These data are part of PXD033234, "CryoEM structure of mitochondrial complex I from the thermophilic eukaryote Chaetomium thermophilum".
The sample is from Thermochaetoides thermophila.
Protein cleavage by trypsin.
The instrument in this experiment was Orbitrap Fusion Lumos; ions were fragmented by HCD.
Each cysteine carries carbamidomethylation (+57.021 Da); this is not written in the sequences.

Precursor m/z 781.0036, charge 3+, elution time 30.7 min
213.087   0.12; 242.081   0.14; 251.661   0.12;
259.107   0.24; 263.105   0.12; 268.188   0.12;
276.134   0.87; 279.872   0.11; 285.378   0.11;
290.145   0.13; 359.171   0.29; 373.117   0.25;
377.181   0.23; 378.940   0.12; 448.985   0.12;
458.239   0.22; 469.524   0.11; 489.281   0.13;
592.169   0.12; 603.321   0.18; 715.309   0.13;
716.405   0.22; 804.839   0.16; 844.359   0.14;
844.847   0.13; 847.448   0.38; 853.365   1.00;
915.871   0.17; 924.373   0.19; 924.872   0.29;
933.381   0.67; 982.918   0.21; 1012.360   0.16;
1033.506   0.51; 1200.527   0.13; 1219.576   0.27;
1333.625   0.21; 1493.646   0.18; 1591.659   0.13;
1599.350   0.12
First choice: FQTVCPDCNGEGEMINAKDR 0.99
Mods: only the fixed ones; Calculated monoisotopic mass: 2339.9933 Da; Mass error: -1.8 ppm; Matched intensity: 80%; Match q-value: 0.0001; Protein match: Mitochondrial protein import protein mas5-like protein (CTHT_0067190, G0SGQ5); Residues: 189-208; Taxon: Chaetomium thermophilum
Fragment ions:
y15^2	853.365
b2	276.134
y16^2	933.381
y9	1033.506
y7	847.448
b3-H2O	359.171
y16-NH3^2	924.872
y11	1219.576
int(CPD)	373.117
b2-NH3	259.107
b3	377.181
y6	716.405
b4-H2O	458.239
y12	1333.625
y17^2	982.918
y16-H2O^2	924.373
y5	603.321
y13	1493.646
y14^2	804.839
y15-H2O^2	844.359
y15-NH3^2	844.847
y14-NH3	1591.659
y2	290.145
y4	489.281
int(PD)	213.087